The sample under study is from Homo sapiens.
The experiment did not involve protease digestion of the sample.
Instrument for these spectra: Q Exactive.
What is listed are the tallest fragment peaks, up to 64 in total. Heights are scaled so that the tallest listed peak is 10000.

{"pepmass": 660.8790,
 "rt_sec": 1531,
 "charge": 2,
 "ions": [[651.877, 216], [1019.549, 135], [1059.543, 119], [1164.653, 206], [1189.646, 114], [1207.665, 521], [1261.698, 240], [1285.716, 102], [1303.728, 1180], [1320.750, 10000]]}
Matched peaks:
  651.877 precursor-H2O++
  1019.549 b(9)
  1059.543 b(10)-NH3
  1164.653 y(11)
  1189.646 b(11)
  1320.750 precursor
First choice: RPNLSHTGRGIL [0.90]
Formula: C56H97N21O16
Calculated mass: 1319.7422 Da
Precursor error: +0.9 ppm
Share of listed intensity explained: 84%
Measured neutral mass: 1319.743 Da
Order not fixed by the main ion series: P2-R9, G10-I11